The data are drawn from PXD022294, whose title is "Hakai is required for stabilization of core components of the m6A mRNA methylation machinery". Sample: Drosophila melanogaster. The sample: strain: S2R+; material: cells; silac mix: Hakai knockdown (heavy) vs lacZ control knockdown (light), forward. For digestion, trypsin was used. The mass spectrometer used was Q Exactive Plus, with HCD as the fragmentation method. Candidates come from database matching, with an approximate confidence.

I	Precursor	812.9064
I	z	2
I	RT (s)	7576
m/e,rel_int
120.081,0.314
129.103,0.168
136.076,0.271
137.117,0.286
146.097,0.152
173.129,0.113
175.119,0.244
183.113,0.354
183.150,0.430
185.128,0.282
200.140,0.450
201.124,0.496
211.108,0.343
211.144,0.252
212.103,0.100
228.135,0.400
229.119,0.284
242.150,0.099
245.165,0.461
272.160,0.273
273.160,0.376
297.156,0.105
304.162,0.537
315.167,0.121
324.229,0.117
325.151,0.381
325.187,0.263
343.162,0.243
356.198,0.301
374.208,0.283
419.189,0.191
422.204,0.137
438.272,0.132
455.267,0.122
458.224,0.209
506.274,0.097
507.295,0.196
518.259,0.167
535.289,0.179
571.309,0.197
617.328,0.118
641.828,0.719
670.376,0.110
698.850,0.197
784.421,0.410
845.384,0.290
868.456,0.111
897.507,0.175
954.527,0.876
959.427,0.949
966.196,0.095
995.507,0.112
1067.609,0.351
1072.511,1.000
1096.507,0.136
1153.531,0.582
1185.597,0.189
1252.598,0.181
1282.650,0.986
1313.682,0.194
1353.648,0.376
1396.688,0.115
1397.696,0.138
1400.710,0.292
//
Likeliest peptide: EVNPILNC(+125.05)VVDER
P(correct): 0.99
Modifications: N-ethylmaleimide on C8
Molecular formula: C69H113N19O24S
Precursor mass error: +3.4 ppm
Cleavages seen: 11 of 12
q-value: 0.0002
Organism: Drosophila melanogaster
Observed mass: 1623.798 Da
What each peak is:
* 1072.51 = y8+
* 1282.65 = y10+
* 959.43 = y7+
* 641.83 = y10++
* 304.16 = y2+
* 201.12 = a2+
* 200.14 = int(LN-CO)
* 183.15 = int(PI-CO)
* 228.14 = int(LN)
* 325.15 = b3-H2O+
* 211.11 = b2-H2O+
* 845.38 = y6+
* 229.12 = b2+
* 325.19 = int(NPI)
* 211.14 = int(PI)
* 175.12 = y1+
* 343.16 = b3+
* 698.85 = y11++
* 419.19 = y3+
* 1185.60 = y9+
* 535.29 = b5-H2O+
* 518.26 = y4+
* 1397.70 = y11+ 13C
* 422.20 = b4-H2O+
* 438.27 = int(NPIL)
* 315.17 = a3+
* 617.33 = y5+
* 324.23 = int(PIL)
* 1396.69 = y11+
* 212.10 = int(NP)